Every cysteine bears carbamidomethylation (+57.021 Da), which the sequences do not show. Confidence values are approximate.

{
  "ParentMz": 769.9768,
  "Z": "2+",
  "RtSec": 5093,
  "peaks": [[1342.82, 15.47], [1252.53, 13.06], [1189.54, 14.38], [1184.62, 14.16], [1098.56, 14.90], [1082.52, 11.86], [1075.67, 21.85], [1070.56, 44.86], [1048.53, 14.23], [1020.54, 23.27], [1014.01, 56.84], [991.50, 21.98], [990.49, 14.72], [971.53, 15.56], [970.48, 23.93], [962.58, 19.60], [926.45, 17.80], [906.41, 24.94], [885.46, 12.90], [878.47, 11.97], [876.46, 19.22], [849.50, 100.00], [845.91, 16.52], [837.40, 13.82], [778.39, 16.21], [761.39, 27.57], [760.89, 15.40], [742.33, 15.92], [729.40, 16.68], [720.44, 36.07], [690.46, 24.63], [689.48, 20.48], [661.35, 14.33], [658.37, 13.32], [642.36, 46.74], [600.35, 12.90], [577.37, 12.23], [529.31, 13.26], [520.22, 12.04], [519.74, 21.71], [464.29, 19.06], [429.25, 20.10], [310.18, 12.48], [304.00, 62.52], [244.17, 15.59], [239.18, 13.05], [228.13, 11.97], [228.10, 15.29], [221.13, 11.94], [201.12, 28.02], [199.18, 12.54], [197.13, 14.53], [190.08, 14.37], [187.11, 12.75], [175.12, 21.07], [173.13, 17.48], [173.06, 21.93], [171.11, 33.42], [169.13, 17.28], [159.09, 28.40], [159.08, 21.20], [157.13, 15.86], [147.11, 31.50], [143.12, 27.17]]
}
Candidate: VPPAVIIPPAAPLAGR (confidence 0.90)
Modifications: none; Molecular formula: C73H123N19O17; Error: +3.0 ppm; Explained intensity: 22%; From protein: non-specific serine/threonine protein kinase (WNK1, E1BN63)
Marked peaks:
849.50,y9
720.44,y15++
690.46,b7
1075.67,y11
175.12,y1
962.58,y10
464.29,b5
169.13,a2
1342.82,y14
197.13,b2
577.37,b6

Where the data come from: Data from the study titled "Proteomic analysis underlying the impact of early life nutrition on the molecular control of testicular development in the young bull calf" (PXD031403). The sample originates from Bos taurus. Sample conditions: material: testes parenchyma. Protein cleavage by trypsin. Recorded with HCD fragmentation (instrument: Q Exactive).